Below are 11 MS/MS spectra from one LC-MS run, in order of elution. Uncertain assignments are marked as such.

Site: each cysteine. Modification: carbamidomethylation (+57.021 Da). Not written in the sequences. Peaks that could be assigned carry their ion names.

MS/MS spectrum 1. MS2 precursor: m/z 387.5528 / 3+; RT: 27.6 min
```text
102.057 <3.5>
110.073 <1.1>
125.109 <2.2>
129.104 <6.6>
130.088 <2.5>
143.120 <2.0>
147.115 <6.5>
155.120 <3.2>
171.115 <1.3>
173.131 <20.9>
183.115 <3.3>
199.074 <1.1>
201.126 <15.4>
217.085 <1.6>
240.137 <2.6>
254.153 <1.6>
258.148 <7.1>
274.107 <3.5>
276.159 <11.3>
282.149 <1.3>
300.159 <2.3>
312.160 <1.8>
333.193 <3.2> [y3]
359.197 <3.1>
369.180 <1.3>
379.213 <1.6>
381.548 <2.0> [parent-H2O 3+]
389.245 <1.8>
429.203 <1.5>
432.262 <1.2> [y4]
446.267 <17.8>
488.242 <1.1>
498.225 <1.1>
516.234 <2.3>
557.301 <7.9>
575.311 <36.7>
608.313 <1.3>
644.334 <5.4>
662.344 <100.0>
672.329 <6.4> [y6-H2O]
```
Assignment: QTLKEEVASR [60%]

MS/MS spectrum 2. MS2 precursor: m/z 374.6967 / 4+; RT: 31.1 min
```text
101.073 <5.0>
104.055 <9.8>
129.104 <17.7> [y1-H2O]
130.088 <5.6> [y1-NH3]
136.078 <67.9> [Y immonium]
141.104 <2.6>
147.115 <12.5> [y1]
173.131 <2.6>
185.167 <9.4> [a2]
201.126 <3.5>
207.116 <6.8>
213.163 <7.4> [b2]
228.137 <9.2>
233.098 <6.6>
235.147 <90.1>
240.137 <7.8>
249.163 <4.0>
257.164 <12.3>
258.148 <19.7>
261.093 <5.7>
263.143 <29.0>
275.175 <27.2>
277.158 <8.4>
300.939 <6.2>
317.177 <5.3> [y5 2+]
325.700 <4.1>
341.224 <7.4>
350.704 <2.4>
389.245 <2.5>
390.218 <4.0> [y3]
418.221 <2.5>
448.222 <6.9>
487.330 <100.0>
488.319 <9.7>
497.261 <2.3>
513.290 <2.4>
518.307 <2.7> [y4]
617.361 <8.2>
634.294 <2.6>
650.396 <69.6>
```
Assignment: LVEKDYDDKGWK [90%]
Residues the ladder does not order: L1-V2, E3-D7, G10-W11

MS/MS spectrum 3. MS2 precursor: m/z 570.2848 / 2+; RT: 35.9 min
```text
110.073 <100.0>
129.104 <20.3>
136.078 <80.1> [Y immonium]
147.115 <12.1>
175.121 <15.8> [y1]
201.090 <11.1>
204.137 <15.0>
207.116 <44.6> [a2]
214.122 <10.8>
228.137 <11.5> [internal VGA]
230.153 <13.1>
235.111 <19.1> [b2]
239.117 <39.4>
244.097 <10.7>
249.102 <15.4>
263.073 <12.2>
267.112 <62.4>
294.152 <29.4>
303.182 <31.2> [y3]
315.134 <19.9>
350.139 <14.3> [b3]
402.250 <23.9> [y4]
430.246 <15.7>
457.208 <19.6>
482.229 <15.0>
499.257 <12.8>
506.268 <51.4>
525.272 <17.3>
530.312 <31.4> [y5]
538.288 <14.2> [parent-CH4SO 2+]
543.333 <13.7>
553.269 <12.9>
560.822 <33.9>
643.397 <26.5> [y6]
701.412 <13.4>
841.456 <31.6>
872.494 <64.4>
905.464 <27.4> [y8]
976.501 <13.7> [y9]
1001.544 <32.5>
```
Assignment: YADM(+15.99)LQVGAR [99%]
Residues the ladder does not order: G8-A9
Likely interfering peptide: HESLELPASR (2+, m/z 569.80): b2 267.11, y4 430.25, y5 543.33, y8 872.49, y9 1001.54

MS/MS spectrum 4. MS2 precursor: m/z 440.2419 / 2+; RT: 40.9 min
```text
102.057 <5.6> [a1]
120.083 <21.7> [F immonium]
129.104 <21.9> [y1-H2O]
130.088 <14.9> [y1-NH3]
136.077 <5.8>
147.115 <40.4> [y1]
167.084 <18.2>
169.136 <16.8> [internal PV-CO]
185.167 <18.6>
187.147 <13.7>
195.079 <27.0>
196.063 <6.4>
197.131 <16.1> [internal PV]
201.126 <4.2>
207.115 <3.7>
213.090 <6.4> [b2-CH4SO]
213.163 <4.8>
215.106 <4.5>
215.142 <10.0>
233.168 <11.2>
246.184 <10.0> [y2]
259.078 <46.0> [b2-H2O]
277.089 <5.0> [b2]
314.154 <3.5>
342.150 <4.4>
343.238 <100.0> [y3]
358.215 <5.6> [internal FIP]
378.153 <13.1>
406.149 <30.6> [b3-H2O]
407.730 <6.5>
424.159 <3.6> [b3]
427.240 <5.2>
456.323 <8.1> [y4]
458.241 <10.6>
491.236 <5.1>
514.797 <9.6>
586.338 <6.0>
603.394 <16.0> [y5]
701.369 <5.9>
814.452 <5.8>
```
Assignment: EM(+15.99)FIPVK [99%]
Residues the ladder does not order: E1-M2

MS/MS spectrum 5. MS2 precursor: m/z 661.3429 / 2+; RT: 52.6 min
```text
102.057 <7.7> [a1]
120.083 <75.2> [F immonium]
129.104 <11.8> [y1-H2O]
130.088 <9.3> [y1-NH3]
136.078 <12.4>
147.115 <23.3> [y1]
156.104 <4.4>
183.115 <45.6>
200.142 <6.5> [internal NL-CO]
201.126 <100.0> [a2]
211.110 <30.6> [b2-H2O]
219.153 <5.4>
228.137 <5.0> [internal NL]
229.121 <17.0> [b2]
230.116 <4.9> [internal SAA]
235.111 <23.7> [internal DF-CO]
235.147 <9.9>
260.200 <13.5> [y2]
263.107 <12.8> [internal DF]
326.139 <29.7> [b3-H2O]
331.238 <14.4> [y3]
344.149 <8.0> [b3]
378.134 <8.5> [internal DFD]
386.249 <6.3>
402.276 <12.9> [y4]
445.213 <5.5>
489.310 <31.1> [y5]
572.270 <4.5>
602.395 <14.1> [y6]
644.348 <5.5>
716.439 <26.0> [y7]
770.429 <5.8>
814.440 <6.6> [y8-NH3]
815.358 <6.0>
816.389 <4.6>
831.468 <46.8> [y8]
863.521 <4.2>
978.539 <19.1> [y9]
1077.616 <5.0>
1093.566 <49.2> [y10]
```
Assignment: EVDFDNLSAAIK [99%]
Residues the ladder does not order: E1-V2

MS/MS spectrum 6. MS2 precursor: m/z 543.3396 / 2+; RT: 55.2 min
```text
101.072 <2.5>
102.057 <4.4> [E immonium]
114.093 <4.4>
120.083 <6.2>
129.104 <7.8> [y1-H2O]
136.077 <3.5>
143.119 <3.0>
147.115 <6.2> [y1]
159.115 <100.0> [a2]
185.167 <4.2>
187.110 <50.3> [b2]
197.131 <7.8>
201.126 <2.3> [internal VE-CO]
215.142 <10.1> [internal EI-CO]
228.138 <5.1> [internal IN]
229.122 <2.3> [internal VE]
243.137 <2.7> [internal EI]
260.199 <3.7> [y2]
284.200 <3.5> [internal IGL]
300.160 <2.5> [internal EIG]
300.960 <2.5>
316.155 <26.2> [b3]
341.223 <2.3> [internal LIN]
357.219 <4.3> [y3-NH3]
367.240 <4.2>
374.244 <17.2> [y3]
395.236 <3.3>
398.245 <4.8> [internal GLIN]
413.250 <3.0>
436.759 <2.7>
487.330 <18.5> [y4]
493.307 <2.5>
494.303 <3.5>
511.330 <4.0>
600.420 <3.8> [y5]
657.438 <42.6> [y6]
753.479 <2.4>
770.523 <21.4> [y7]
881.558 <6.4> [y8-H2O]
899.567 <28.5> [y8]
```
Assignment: SVEIGLINLK [99%]
Residues the ladder does not order: S1-V2

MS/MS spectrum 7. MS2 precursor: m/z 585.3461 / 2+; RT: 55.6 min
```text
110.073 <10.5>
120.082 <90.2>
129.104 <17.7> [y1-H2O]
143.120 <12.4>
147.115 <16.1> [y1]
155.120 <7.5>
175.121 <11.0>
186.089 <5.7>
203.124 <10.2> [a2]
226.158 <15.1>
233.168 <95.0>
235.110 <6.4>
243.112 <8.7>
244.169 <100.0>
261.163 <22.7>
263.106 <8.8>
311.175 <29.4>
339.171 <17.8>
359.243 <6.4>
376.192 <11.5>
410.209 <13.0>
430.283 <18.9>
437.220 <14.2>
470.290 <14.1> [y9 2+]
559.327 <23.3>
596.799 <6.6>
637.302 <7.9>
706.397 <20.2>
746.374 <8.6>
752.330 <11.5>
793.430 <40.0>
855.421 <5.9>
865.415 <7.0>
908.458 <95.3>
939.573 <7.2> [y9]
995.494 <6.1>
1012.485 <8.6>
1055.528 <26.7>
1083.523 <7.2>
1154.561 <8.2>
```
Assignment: VMPNLNALIGK [60%]

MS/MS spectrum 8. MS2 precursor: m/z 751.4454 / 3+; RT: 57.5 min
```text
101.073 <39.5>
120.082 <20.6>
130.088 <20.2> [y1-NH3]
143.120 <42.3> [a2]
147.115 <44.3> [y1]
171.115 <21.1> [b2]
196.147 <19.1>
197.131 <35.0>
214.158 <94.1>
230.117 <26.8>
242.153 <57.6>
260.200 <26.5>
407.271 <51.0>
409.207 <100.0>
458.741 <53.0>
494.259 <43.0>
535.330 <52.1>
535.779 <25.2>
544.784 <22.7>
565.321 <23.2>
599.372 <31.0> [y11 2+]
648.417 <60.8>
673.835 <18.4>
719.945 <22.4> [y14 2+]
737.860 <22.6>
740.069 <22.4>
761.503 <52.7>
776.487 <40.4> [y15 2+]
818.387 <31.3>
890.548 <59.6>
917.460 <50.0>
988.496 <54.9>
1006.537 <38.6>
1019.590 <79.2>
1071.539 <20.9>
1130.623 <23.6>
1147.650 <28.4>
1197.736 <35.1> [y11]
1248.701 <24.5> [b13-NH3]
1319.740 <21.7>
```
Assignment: GITESNVLAGLPIGIKDNIVTK [60%]
Likely interfering peptide: QIINNHDVATQEELLQFLK (3+, m/z 751.74): b2 242.15, y2 260.20, y3 407.27, y4 535.33, y5 648.42, y6 761.50, y7 890.55, y8 1019.59, y9 1147.65, y11 1319.74

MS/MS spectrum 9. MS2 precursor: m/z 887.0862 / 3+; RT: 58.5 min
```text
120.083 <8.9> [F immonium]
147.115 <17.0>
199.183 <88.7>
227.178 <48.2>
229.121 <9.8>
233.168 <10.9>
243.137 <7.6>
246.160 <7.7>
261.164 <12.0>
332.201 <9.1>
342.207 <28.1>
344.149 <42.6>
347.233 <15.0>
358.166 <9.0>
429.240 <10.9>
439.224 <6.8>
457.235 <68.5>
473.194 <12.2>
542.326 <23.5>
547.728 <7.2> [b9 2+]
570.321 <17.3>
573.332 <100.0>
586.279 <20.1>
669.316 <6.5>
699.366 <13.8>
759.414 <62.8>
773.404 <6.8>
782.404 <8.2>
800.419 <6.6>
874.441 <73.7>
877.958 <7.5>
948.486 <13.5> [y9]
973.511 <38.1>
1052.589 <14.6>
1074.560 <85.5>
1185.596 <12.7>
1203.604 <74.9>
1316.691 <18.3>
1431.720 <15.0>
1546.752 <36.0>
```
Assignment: M(+15.99)GYFHADQQLFDEITESTGALNR [60%]

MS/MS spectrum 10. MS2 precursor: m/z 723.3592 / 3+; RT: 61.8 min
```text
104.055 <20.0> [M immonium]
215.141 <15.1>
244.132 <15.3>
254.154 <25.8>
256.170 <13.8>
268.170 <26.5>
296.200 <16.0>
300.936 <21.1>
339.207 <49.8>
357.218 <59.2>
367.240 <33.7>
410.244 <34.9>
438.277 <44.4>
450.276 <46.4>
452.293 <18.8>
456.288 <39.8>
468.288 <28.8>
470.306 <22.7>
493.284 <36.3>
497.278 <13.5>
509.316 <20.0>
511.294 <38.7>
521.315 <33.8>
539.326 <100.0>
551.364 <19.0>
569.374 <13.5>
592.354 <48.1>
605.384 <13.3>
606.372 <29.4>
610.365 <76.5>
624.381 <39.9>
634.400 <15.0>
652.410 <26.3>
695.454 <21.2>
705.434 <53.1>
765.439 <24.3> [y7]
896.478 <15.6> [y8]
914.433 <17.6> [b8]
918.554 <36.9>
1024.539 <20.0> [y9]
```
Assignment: HVFDVMGQMVQMGSGLYLR [60%]

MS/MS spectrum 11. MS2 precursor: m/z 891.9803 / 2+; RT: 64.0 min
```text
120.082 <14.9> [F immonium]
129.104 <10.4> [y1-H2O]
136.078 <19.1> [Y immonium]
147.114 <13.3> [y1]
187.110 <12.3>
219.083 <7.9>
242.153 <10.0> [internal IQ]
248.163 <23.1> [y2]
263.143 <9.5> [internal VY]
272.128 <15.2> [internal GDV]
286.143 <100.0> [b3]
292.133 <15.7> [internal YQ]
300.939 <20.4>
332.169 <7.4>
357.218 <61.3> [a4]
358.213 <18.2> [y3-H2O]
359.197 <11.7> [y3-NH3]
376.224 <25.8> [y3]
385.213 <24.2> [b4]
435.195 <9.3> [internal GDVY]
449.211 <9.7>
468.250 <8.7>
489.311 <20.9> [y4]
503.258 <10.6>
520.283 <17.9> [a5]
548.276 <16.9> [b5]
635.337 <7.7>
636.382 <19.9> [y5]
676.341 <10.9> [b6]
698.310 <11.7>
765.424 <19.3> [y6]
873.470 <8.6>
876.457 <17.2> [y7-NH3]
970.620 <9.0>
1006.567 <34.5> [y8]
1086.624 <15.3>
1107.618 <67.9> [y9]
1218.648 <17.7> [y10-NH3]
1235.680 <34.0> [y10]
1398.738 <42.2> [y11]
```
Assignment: LGDVYQTIQEFIQTK [99%]
Residues the ladder does not order: L1-D3, I8-Q9

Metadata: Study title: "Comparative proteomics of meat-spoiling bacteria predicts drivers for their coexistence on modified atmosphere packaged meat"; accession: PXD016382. Recorded for this sample: material: bacterial cells; medium: meat simulation medium; time: exponential growth phase. The protein sample was treated with trypsin for digestion. Fragment spectra were generated by HCD and measured on Q Exactive HF-X.